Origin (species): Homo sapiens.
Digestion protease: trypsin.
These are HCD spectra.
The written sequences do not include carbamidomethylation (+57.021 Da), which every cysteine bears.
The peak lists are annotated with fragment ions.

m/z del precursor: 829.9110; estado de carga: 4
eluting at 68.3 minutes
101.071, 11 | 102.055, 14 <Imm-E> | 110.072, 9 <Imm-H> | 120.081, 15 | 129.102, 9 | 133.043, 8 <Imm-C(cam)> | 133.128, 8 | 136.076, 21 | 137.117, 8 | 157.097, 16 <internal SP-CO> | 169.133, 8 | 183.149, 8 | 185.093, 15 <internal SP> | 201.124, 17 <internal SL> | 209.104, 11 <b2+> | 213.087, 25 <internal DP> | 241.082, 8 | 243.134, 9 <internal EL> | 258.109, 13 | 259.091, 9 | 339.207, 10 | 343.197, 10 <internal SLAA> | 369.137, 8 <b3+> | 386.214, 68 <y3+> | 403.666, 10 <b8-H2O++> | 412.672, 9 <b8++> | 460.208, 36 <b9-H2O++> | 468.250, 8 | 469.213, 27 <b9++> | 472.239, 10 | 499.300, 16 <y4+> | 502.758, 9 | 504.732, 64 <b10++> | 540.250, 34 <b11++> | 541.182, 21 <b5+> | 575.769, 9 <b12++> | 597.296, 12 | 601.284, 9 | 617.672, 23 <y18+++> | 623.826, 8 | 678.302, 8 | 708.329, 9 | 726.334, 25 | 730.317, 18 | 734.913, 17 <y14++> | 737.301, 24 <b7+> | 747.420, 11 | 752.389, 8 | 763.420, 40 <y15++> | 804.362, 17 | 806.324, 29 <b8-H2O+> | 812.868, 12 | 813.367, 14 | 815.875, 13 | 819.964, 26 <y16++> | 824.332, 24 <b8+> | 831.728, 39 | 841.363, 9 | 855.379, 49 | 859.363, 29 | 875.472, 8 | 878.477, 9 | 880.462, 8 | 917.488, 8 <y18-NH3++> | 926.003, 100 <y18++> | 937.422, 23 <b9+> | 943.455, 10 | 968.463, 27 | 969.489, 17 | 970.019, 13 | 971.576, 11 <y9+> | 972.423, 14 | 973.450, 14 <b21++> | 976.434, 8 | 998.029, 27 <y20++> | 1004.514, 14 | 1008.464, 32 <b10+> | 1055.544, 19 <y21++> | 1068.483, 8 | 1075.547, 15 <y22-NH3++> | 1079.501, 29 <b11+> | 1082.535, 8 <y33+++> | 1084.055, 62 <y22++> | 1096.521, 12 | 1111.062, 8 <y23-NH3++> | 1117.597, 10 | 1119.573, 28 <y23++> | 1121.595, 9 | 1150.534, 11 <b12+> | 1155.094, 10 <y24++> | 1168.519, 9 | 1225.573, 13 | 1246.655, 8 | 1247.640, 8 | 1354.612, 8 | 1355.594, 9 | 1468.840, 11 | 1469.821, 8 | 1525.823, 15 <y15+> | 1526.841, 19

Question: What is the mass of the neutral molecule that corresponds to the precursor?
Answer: Evaluating 4 × (m/z − 1.00728) gives 3315.615 Da.

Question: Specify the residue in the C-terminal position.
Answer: Arginine, R.

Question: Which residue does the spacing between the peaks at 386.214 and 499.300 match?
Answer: Measured gap 113.086 versus residue mass 113.084: a match to leucine or isoleucine (L/I).

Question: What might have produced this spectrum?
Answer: AHCGDPVSLAAAGDGSPDIGPTGELSGSLKIPNR
Probability: 99%